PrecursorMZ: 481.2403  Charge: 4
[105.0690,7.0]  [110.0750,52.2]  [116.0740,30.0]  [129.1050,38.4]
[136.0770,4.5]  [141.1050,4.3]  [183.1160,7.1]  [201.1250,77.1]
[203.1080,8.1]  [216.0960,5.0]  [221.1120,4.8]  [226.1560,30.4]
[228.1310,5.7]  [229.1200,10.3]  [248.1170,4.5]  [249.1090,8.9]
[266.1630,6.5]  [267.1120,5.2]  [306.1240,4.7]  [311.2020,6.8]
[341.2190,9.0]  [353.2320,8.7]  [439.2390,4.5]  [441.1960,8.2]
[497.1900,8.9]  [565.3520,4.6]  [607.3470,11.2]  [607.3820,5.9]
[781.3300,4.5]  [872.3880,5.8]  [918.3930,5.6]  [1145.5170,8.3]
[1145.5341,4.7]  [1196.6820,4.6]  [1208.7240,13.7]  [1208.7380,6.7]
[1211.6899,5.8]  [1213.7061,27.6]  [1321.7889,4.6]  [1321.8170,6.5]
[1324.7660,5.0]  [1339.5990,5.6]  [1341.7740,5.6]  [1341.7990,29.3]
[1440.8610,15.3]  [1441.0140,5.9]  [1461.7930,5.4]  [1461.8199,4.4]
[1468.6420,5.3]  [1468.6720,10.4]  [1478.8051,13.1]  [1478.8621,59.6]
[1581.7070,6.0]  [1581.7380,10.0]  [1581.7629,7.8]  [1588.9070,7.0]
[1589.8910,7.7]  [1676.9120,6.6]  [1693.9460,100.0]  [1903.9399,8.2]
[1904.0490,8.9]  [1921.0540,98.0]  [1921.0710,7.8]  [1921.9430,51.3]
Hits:
1) EQRYTCHVQHEGLPKP	fairly high
PTMs: none
Intensity explained: 13%
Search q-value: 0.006
Observed mass: 1920.932 Da
Order not fixed by the main ion series: E1-C6, V8-Q9, H10-G12, P14-P16
Annotated peaks:
[105.0690,7.0][none]  [110.0750,52.2][none]  [116.0740,30.0][none]  [129.1050,38.4][none]
[136.0770,4.5][immonium Y]  [141.1050,4.3][none]  [183.1160,7.1][none]  [201.1250,77.1][none]
[203.1080,8.1][none]  [216.0960,5.0][none]  [221.1120,4.8][none]  [226.1560,30.4][y2-H2O]
[228.1310,5.7][none]  [229.1200,10.3][none]  [248.1170,4.5][none]  [249.1090,8.9][none]
[266.1630,6.5][none]  [267.1120,5.2][none]  [306.1240,4.7][none]  [311.2020,6.8][none]
[341.2190,9.0][y3]  [353.2320,8.7][none]  [439.2390,4.5][none]  [441.1960,8.2][none]
[497.1900,8.9][none]  [565.3520,4.6][none]  [607.3470,11.2][none]  [607.3820,5.9][none]
[781.3300,4.5][b6]  [872.3880,5.8][none]  [918.3930,5.6][b7]  [1145.5170,8.3][b9]
[1145.5341,4.7][none]  [1196.6820,4.6][none]  [1208.7240,13.7][none]  [1208.7380,6.7][none]
[1211.6899,5.8][none]  [1213.7061,27.6][none]  [1321.7889,4.6][none]  [1321.8170,6.5][none]
[1324.7660,5.0][none]  [1339.5990,5.6][none]  [1341.7740,5.6][none]  [1341.7990,29.3][none]
[1440.8610,15.3][none]  [1441.0140,5.9][none]  [1461.7930,5.4][none]  [1461.8199,4.4][none]
[1468.6420,5.3][b12]  [1468.6720,10.4][none]  [1478.8051,13.1][none]  [1478.8621,59.6][none]
[1581.7070,6.0][none]  [1581.7380,10.0][b13]  [1581.7629,7.8][none]  [1588.9070,7.0][none]
[1589.8910,7.7][none]  [1676.9120,6.6][none]  [1693.9460,100.0][none]  [1903.9399,8.2][none]
[1904.0490,8.9][none]  [1921.0540,98.0][none]  [1921.0710,7.8][none]  [1921.9430,51.3][prec]

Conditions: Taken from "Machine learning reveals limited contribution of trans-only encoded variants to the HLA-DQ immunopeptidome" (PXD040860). Organism(s): Homo sapiens. Experimental condition: run type: fraction series; strain: IHW09100; material: HLA-homozygous B lymphoblastoid cells; medium: RPMI with 15% fetal bovine serum and sodium pyruvate; extract: HLA-DQ-bound peptides (SPVL3 antibody affinity eluate); fraction: RP-HPLC fraction 18. The peptides under study were measured in the absence of a protease digestion step. Instrument: TripleTOF 5600.